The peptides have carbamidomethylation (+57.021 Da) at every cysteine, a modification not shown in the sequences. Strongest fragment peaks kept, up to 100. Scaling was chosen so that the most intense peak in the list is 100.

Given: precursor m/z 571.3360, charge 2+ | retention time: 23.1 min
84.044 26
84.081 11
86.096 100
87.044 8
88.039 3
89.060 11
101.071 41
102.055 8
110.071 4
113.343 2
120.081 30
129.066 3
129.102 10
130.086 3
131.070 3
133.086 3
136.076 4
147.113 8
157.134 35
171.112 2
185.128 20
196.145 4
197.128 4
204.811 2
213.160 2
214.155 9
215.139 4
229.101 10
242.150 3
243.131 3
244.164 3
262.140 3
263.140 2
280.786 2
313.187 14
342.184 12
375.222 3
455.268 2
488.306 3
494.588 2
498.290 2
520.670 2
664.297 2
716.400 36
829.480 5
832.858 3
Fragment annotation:
- y(1), 147.113
- y(2), 262.140
- y(3), 375.222
- y(4), 488.306
- y(6), 716.400
- y(7), 829.480
- b(2), 185.128
- b(3), 313.187
- y(1)-H2O, 129.102
- y(1)-NH3, 130.086
- a(2), 157.134
- internal-LQ-CO, 214.155
- internal-PM, 229.101
- internal-LQ, 242.150
- internal-IPM, 342.184
- internal-IPML, 455.268
- immonium Q-NH3, 84.044
- immonium K-NH3, 84.081
- immonium L/I, 86.096
- immonium D, 88.039
- immonium Q, 101.071
Potential peptides: {"ALQIPMLLDK": 0.99}
Elemental formula: C52H92N12O14S
Precursor error: -0.2 ppm
Intensity explained: 76%
Cleavages seen: 7 of 9
Order not shown by the fragments: A1-L2, P5-M6

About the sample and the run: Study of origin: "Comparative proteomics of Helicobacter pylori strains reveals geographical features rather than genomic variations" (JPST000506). Enzyme used for proteolysis: trypsin.